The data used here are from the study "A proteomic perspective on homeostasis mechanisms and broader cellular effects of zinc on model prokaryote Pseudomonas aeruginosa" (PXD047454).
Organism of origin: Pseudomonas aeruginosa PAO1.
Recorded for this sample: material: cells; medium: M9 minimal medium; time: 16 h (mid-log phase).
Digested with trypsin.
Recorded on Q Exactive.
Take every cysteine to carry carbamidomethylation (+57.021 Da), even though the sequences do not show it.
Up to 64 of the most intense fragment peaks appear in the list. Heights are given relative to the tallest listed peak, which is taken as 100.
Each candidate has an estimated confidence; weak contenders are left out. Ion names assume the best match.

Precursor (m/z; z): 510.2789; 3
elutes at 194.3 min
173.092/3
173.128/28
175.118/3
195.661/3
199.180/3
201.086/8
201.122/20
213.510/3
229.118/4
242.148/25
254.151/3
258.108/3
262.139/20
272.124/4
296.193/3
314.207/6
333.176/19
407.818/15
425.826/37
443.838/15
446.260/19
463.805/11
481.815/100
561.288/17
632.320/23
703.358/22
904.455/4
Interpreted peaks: 173.092 is AE-CO internal, 173.128 is a2, 201.086 is AE internal, 201.122 is b2, 229.118 is DL internal, 242.148 is LQ internal, 258.108 is AAD internal, 262.139 is y2, 272.124 is AAE internal, 296.193 is b3-H2O, 314.207 is b3, 333.176 is y3, 446.260 is y4, 561.288 is y5, 632.320 is y6, 703.358 is y7
Best candidate: SLLQLAAEAADLADK
Conf.: very high, 99%
Elemental formula: C66H113N17O24
Theoretical neutral mass: 1527.8144 Da
Precursor mass error: +0.3 ppm
Bond coverage: 8 of 14
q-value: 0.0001
Organism: Pseudomonas aeruginosa
Precursor neutral mass: 1527.815 Da
Order taken from the database: S1-L2, Q4-E8, D14-K15